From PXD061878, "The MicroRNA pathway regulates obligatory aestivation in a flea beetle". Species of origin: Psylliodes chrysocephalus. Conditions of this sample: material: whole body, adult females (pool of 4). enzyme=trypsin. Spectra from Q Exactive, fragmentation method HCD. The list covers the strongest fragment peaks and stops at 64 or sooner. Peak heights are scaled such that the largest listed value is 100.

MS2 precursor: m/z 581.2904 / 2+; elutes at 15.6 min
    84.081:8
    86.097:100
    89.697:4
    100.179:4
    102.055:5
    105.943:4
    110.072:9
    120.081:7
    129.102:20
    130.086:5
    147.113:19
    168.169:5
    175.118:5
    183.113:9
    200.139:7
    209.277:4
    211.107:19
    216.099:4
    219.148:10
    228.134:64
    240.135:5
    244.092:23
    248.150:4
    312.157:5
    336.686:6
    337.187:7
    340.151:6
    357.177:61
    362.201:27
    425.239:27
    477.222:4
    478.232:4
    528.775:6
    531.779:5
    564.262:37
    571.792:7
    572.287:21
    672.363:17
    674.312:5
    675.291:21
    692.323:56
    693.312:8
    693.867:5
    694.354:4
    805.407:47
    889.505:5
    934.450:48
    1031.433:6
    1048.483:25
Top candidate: INELQSDSGAK, 0.99
Theoretical neutral mass: 1160.5673 Da | Precursor error: -0.9 ppm | Share of listed intensity explained: 77% | Cleavages seen: 7 of 10 | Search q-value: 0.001 | Species: Psylliodes chrysocephalus | Precursor neutral mass: 1160.566 Da
Fragment ions: 147.113 = y(1)+; 362.201 = y(4)+; 564.262 = y(6)+; 692.323 = y(7)+; 805.407 = y(8)+; 934.450 = y(9)+; 1048.483 = y(10)+; 228.134 = b(2)+; 357.177 = b(3)+; 129.102 = y(1)-H2O+; 130.086 = y(1)-NH3+; 674.312 = y(7)-H2O+; 675.291 = y(7)-NH3+; 211.107 = b(2)-NH3+; 340.151 = b(3)-NH3+; 200.139 = a(2)+; 572.287 = prec-H2O++; 216.099 = int QS; 244.092 = int NE; 84.081 = imm K-NH3; 86.097 = imm L/I; 102.055 = imm E